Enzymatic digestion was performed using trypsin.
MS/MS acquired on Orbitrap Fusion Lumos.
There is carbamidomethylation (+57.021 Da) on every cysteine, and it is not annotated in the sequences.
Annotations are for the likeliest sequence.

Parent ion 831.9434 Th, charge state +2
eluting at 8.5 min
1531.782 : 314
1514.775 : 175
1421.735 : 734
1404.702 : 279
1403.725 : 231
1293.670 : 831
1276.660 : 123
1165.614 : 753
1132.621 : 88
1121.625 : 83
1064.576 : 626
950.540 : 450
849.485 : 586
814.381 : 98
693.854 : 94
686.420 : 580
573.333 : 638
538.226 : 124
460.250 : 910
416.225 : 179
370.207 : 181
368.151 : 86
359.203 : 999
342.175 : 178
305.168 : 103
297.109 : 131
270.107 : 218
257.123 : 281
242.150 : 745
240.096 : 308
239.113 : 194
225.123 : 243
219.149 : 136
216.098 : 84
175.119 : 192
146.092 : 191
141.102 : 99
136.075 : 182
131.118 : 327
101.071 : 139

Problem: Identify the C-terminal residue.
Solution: The residue is arginine (R).

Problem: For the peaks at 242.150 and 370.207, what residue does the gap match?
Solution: Delta = 128.057; match: glutamine (Q) (residue mass 128.059).

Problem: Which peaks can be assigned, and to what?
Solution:
mz,ion
175.119,y1+
359.203,y3+
460.250,y4+
573.333,y5+
686.420,y6+
849.485,y7+
950.540,y8+
1064.576,y9+
1165.614,y10+
1293.670,y11+
1421.735,y12+
242.150,b2+
370.207,b3+
342.175,y3-NH3+
1276.660,y11-NH3+
1403.725,y12-H2O+
1404.702,y12-NH3+
1531.782,y13-H2O+
225.123,b2-NH3+
216.098,internal TN
257.123,internal QQ
101.071,Q immonium
136.075,Y immonium

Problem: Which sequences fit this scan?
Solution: IQQQTNTYIITPSR - confident

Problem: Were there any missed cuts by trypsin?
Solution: Zero.

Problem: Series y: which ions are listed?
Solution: y1, y3, y4, y5, y6, y7, y8, y9, y10, y11 and y12.

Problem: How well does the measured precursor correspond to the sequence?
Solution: The error is -0.9 ppm, given a calculated m/z of 831.9441.